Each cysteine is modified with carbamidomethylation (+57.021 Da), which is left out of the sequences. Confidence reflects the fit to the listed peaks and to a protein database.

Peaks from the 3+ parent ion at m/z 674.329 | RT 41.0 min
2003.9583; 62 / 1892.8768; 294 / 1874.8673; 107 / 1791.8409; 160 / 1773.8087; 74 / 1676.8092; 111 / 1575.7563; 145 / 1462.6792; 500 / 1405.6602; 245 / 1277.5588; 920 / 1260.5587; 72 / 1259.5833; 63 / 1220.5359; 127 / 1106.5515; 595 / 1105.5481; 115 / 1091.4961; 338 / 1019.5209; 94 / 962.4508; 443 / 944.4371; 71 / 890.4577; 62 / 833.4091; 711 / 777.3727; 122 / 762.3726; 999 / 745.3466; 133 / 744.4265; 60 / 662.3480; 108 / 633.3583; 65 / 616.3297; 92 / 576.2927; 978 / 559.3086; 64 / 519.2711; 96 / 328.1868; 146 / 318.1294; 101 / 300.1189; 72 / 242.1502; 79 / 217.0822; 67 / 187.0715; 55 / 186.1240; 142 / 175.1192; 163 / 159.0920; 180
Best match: KTDTLGKGEEEAWGNMVR (99%)
Intensity explained: 82%
Cleavages seen: 15 of 17
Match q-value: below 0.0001
Measured neutral mass: 2019.965 Da
Stretches of unproven order: N15-V17
Labelled peaks: 159.0920 W immonium; 175.1192 y1; 186.1240 int GK; 187.0715 int GE; 217.0822 int TD; 300.1189 int TDT-H2O; 318.1294 int TDT; 519.2711 y4; 559.3086 b5; 576.2927 y5; 616.3297 b6; 744.4265 b7; 745.3466 y6-NH3; 762.3726 y6; 833.4091 y7; 944.4371 y8-H2O; 962.4508 y8; 1091.4961 y9; 1220.5359 y10; 1277.5588 y11; 1405.6602 y12; 1462.6792 y13; 1575.7563 y14; 1676.8092 y15; 1773.8087 y16-H2O; 1791.8409 y16; 1874.8673 y17-H2O; 1892.8768 y17
Likely co-fragmented peptide: IQSGALDLSDTAR, 2+, precursor 673.85. Ions: 242.1502 b2; 662.3480 y6; 777.3727 y7; 890.4577 y8; 1105.5481 y11

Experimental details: The sample: organism: Treponema phagedenis; material: cell pellet. Protease used: trypsin. Recorded on Q Exactive.